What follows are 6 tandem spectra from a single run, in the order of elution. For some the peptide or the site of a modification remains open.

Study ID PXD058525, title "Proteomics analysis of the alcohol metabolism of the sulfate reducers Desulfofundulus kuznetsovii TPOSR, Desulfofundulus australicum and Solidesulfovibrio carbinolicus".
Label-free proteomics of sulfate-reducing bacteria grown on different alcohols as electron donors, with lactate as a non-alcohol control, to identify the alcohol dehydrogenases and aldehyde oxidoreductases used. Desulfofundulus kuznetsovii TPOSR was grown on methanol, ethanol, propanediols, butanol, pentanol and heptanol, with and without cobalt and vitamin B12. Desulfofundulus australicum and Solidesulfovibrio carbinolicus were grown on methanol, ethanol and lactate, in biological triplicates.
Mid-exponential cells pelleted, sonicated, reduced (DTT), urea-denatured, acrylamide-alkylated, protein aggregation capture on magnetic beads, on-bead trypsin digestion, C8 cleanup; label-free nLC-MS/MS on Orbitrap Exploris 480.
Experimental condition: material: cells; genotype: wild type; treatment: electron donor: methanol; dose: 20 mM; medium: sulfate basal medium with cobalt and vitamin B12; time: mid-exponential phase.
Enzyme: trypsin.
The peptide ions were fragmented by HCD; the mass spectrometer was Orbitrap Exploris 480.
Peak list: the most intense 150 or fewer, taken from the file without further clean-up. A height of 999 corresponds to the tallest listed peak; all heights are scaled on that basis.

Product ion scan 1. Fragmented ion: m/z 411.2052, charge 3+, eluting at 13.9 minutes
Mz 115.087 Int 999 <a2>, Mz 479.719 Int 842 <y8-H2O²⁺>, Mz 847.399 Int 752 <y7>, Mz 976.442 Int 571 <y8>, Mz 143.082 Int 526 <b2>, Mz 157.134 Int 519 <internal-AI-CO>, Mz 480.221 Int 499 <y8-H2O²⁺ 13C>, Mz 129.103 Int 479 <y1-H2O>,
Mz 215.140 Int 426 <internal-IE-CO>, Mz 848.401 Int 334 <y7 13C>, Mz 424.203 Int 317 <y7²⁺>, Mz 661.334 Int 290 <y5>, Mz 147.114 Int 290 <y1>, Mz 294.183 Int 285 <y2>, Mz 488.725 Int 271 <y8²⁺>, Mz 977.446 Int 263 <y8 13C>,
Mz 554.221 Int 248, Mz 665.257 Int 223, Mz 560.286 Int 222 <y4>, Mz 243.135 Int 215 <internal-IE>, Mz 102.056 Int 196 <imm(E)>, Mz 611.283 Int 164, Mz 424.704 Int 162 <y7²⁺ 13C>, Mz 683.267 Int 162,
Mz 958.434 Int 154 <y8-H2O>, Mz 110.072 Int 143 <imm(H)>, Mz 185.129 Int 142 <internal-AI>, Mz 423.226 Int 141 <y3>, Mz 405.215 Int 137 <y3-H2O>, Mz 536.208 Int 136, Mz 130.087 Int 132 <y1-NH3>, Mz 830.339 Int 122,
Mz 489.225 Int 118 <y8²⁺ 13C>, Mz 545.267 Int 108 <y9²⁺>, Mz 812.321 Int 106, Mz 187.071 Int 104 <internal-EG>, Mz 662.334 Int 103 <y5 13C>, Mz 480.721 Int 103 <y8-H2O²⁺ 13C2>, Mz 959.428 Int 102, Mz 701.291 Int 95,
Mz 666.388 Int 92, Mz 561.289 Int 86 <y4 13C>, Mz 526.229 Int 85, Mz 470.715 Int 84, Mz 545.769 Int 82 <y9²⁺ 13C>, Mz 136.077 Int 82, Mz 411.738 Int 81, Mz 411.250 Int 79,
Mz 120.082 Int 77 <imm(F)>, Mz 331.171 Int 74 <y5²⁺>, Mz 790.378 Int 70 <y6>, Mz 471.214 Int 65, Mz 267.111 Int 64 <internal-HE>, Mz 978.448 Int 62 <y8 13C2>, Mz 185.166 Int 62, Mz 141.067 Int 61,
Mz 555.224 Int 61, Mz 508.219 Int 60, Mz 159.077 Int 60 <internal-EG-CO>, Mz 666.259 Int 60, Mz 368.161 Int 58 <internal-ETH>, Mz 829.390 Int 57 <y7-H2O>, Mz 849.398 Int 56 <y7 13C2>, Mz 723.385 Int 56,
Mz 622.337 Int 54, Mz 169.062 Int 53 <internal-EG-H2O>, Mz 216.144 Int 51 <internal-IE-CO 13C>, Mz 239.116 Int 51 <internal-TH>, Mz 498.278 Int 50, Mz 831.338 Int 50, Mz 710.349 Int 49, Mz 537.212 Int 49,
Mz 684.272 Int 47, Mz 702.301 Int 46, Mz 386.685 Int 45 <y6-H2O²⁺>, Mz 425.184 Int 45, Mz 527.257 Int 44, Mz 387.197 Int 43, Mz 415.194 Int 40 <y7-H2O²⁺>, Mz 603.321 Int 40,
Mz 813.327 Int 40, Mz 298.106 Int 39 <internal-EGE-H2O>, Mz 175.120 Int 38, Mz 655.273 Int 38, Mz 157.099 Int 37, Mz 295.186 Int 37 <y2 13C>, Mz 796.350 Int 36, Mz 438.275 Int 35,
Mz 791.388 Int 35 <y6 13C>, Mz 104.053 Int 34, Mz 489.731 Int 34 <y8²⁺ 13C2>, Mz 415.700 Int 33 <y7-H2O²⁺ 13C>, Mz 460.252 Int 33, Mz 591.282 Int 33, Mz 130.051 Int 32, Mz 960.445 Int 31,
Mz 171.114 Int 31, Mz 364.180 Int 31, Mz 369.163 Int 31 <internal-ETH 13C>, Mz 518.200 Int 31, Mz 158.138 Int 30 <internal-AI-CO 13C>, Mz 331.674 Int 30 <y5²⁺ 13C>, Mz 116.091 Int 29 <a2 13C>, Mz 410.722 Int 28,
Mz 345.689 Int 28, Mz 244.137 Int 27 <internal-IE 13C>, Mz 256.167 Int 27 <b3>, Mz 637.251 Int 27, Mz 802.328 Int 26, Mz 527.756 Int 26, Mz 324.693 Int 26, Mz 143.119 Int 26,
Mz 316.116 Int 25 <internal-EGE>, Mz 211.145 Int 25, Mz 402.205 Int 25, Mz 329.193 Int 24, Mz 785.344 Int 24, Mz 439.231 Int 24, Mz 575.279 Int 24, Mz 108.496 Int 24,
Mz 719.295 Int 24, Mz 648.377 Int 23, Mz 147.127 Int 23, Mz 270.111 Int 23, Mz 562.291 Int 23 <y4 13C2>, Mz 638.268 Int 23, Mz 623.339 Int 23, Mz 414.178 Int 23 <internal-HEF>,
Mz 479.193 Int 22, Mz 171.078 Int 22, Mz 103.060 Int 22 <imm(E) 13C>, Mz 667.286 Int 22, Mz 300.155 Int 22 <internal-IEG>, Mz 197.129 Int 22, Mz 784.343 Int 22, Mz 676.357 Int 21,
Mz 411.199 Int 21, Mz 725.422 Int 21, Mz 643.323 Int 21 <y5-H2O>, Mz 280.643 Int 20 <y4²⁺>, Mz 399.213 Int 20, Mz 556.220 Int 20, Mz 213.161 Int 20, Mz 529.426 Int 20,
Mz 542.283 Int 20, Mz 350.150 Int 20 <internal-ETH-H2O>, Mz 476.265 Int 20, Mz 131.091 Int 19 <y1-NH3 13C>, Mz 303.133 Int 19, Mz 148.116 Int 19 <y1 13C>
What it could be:
  AAIEGETHEFK (99%)
Calculated mass: 1230.5881 Da
Explained intensity: 74%
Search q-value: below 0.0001
Protein: Rubrerythrin (C3Y92_09105, A0A4P6HKD0)
Precursor neutral mass: 1230.594 Da

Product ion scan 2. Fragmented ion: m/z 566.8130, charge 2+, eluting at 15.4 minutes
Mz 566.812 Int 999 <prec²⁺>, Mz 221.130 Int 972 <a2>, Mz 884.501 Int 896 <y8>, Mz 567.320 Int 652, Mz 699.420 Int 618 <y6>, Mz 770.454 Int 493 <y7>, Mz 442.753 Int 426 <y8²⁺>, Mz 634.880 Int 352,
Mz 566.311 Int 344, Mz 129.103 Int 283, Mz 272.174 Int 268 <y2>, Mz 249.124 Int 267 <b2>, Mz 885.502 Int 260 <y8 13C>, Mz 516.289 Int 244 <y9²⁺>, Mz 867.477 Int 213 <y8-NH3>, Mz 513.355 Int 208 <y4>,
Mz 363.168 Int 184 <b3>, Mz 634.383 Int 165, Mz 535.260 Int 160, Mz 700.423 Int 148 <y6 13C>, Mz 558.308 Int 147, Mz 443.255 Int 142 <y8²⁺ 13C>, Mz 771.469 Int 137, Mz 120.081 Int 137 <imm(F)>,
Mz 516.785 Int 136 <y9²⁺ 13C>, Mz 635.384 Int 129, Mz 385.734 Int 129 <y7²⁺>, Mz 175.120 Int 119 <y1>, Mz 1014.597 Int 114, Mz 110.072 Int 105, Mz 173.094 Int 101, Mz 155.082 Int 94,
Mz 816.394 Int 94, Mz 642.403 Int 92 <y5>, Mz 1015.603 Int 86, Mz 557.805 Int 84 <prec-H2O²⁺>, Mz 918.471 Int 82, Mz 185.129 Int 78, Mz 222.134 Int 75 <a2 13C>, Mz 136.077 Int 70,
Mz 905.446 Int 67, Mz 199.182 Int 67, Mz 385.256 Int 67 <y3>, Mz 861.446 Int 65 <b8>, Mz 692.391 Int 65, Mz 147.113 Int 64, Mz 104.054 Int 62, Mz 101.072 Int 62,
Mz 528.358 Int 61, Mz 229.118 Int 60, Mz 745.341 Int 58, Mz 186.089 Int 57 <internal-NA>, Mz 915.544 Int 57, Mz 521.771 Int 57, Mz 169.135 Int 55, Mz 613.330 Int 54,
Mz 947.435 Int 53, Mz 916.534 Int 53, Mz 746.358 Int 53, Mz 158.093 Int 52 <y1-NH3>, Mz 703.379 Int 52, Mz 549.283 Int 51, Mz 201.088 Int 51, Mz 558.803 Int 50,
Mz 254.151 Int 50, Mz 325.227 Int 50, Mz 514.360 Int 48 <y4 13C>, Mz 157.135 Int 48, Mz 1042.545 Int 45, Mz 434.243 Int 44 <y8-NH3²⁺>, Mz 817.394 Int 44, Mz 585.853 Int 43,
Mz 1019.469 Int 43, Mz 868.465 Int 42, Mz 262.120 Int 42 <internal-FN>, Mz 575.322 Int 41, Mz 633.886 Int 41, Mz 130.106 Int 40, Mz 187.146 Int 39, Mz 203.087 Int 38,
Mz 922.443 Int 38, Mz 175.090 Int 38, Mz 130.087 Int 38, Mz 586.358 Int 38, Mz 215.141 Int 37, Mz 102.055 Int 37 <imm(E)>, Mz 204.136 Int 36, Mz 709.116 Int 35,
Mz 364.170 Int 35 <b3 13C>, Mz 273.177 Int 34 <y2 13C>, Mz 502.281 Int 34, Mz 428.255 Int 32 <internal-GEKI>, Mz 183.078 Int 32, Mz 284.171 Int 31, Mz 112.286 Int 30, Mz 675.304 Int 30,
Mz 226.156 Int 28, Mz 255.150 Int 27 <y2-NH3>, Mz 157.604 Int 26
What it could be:
  TFNAGEKIPR (99%)
Calculated mass: 1131.6037 Da
Explained intensity: 59%
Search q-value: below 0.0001
Precursor neutral mass: 1131.611 Da

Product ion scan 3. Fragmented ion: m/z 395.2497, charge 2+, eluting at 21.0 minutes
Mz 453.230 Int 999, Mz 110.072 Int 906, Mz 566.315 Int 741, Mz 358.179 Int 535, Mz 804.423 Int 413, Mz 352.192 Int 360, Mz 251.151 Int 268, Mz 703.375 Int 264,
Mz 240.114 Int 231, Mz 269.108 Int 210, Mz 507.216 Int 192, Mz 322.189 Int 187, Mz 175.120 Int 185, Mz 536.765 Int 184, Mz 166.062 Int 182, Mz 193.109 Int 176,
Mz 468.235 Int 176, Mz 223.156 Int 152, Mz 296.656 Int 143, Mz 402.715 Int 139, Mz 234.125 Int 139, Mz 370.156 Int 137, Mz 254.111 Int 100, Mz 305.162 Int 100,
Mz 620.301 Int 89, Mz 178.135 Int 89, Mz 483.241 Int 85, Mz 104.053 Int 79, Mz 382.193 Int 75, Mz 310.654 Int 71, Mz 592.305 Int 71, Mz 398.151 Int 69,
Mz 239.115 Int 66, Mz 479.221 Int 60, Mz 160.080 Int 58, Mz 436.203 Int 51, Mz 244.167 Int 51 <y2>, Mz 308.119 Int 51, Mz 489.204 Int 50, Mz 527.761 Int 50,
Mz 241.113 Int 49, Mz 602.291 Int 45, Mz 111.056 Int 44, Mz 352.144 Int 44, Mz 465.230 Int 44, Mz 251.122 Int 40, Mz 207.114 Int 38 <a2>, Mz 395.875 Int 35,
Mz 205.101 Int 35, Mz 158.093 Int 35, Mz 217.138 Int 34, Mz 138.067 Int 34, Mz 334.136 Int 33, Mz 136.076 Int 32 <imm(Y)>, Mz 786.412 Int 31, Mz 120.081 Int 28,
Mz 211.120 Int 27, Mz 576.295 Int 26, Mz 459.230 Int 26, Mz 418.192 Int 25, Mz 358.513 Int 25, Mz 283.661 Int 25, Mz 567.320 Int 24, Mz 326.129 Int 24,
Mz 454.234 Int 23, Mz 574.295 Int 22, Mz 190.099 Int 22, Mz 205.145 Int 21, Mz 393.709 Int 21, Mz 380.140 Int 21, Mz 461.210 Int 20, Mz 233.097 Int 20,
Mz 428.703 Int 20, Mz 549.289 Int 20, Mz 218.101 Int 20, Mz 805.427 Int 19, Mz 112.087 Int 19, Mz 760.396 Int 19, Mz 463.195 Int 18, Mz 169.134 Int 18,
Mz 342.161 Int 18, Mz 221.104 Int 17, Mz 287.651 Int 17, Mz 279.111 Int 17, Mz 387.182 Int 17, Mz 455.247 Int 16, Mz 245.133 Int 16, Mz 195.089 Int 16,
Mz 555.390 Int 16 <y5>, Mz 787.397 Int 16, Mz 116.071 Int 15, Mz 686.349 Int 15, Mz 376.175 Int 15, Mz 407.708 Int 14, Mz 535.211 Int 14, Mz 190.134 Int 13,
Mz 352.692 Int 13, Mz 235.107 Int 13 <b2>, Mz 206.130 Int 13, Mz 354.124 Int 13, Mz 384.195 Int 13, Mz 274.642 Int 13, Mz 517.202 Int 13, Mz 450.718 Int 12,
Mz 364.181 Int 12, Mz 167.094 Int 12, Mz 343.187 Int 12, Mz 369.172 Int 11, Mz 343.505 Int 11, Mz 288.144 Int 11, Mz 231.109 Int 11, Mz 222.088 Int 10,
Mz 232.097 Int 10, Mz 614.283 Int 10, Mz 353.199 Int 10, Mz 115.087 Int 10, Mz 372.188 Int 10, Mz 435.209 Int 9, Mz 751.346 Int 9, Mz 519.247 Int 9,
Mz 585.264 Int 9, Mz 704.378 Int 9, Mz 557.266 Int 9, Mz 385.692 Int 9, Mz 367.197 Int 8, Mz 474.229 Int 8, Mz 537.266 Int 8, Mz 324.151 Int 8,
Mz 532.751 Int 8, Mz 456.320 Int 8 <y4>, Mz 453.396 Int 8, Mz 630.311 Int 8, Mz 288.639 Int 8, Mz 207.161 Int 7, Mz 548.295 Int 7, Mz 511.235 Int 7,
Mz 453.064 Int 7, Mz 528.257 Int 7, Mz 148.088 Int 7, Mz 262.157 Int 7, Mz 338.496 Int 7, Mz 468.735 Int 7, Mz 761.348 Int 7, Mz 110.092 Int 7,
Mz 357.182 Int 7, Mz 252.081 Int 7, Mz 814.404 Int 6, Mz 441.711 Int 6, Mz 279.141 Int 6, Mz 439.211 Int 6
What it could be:
  AYVLVPK (60%)
Precursor neutral mass: 788.485 Da
Another precursor seems to contribute: LHMTHIMFR (3+, m/z 395.87): y1 175.12, b2 251.15, y2 322.19, b3 382.19, y3 453.23, b4 483.24, y4 566.32, b5 620.30, y5 703.38, y6 804.42

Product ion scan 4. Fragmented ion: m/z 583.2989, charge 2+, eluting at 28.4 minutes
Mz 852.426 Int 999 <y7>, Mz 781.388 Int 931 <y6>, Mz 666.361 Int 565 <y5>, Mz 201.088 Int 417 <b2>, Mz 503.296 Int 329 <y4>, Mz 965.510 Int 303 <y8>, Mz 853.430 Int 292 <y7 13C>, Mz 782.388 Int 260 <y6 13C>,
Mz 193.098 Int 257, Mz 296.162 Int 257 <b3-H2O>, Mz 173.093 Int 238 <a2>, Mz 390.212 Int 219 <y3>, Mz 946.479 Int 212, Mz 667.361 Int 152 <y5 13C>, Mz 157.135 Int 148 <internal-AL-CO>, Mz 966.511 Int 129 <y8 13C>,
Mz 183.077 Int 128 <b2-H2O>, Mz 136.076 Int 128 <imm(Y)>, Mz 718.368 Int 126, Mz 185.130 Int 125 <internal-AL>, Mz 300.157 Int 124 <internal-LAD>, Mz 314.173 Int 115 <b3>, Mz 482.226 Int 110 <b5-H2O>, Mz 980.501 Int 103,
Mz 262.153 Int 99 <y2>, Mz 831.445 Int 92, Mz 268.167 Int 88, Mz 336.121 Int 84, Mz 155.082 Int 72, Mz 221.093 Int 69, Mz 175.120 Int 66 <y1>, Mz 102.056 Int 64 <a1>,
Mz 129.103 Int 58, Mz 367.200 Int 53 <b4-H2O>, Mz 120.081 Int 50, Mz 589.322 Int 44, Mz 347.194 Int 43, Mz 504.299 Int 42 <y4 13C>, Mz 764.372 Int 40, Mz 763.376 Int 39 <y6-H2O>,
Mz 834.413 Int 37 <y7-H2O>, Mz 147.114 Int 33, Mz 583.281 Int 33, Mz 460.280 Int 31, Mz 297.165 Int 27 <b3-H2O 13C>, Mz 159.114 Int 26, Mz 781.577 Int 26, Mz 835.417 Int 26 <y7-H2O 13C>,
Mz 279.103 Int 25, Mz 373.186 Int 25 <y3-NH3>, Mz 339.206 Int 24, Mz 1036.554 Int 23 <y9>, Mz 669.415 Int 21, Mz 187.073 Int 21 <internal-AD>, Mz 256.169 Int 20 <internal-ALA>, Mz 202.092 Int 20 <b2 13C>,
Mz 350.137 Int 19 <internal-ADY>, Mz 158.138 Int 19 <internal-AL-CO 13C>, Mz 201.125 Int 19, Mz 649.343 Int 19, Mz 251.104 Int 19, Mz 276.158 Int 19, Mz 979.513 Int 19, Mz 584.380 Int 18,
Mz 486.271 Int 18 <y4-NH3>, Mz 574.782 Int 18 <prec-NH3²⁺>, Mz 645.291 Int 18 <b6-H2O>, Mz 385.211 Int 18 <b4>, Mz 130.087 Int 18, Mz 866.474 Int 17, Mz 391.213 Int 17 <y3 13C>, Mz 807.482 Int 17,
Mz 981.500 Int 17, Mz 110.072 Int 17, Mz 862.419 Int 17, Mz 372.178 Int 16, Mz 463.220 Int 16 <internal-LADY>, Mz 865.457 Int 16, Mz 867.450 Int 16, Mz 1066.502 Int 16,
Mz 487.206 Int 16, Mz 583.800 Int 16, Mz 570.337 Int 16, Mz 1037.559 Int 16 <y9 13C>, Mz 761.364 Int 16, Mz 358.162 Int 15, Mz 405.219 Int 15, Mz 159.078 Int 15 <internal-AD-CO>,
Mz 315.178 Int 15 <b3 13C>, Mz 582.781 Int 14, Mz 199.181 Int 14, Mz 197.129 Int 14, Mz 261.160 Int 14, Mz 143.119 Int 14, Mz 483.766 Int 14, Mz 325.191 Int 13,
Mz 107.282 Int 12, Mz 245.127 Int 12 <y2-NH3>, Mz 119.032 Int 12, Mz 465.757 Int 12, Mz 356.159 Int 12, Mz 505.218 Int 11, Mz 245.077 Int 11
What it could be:
  EALADYLQSR (99%)
Calculated mass: 1164.5775 Da
Explained intensity: 76%
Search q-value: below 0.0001
Protein: dTDP-4-dehydrorhamnose reductase (C3Y92_20460, A0A4P6HRZ5)
Precursor neutral mass: 1164.583 Da

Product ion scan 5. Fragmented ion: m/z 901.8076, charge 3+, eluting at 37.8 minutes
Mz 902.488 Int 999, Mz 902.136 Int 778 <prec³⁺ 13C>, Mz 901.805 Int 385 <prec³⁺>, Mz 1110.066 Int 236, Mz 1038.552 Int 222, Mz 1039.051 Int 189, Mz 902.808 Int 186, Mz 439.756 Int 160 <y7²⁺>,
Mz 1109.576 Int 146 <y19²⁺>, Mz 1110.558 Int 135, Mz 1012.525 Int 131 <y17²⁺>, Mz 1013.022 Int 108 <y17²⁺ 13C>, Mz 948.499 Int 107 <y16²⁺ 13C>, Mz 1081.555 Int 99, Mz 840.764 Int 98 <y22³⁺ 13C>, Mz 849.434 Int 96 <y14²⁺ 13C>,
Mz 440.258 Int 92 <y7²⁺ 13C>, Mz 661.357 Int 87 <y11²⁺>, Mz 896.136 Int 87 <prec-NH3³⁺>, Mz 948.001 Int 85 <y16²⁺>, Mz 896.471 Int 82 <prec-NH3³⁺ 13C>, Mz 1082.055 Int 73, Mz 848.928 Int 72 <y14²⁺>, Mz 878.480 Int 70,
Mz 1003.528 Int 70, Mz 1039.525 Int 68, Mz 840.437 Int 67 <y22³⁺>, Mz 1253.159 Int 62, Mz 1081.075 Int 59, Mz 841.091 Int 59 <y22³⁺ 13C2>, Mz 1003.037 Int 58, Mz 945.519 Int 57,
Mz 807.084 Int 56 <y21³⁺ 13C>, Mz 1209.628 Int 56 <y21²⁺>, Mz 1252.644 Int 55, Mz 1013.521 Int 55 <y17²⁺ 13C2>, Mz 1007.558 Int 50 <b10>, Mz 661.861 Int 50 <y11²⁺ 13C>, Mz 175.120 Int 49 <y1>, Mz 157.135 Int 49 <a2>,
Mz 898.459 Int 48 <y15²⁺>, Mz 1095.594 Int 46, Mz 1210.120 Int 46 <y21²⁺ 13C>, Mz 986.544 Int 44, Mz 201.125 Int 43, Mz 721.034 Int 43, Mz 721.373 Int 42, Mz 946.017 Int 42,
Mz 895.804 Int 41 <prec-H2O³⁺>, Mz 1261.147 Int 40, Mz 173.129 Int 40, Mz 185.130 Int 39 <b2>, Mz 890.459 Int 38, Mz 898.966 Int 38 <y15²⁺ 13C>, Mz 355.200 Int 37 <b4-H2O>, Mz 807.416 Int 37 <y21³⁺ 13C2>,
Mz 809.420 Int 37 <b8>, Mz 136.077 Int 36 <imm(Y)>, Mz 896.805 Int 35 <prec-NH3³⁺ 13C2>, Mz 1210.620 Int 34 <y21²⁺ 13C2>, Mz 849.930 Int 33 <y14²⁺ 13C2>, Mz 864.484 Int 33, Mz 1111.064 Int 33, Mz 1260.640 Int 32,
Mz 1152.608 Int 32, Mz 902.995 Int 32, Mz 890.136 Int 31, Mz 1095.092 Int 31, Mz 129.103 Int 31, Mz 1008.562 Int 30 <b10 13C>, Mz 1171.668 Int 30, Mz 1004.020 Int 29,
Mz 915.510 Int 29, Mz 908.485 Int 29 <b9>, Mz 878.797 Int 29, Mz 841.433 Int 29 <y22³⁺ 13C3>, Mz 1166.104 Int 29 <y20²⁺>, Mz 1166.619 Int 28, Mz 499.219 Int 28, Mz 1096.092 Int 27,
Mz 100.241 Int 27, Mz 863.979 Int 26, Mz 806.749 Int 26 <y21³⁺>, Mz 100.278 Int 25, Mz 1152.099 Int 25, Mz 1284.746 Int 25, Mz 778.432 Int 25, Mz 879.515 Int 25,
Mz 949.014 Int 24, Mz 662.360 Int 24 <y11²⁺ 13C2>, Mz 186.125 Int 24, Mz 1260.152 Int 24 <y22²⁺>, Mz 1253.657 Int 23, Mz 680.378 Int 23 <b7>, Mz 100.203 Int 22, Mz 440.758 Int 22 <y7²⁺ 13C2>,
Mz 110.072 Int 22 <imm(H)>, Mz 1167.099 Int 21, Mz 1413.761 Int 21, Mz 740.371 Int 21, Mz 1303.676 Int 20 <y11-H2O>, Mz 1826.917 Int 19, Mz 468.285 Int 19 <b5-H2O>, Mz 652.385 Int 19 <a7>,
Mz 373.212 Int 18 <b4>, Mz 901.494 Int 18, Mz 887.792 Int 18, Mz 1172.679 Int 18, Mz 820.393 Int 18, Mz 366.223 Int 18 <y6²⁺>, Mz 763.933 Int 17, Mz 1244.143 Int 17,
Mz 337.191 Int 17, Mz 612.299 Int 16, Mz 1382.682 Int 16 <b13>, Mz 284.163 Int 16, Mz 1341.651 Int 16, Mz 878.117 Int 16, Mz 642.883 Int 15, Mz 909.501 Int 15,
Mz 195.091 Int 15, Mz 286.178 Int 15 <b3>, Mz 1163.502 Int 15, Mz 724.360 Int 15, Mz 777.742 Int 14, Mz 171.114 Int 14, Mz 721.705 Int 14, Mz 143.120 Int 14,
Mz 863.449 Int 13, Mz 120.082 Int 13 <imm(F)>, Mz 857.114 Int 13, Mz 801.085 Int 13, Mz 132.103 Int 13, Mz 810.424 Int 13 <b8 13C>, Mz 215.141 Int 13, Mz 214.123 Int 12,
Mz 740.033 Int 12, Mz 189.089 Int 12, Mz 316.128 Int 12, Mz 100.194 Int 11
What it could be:
  ALTSLGHEVVPYDLSQDFPGFVRR (99%)
Calculated mass: 2702.3816 Da
Explained intensity: 48%
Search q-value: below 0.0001
Protein: D-alanine--D-alanine ligase (ddl, A0A4P6HLC5)
Precursor neutral mass: 2702.401 Da
Another precursor seems to contribute: VTSNNIADYAELELGKAHYVVLER (3+, m/z 902.14): b2 201.13, y7 915.51, y8 986.54, y10 1171.67, y11 1284.75

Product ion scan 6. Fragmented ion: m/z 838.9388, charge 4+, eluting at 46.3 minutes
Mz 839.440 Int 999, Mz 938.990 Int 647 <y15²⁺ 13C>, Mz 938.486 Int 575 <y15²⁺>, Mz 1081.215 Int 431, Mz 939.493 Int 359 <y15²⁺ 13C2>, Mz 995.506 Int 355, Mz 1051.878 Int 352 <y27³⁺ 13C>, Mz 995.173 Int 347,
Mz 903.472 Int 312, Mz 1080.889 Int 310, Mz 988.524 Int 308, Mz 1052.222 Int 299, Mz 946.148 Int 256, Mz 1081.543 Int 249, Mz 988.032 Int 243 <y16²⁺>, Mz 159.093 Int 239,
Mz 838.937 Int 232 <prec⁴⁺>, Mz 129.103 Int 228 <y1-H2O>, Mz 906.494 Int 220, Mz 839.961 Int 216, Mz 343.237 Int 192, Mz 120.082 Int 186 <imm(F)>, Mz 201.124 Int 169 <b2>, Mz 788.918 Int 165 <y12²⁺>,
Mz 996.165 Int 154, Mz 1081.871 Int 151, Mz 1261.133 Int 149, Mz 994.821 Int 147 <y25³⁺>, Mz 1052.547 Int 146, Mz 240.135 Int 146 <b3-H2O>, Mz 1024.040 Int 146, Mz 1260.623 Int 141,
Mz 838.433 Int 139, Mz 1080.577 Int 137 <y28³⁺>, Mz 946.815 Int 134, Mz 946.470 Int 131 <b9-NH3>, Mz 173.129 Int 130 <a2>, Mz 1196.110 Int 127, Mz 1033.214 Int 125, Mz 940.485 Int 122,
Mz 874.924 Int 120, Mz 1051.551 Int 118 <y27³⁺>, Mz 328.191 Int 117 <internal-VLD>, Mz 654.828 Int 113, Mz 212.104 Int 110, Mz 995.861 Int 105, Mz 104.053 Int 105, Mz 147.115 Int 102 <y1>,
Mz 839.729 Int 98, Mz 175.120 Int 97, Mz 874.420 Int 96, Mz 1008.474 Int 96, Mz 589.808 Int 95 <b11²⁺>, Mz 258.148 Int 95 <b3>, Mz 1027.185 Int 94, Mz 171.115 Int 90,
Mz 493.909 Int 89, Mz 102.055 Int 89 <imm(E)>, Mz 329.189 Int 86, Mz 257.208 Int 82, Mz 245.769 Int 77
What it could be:
  LSGLFTSKETNEAVAEVLDEYDRHIQFIK (90%)
Calculated mass: 3351.6987 Da
Explained intensity: 37%
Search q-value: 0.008
Protein: DNA-directed RNA polymerase subunit beta (rpoB, A0A4P6HLU9)
Precursor neutral mass: 3351.726 Da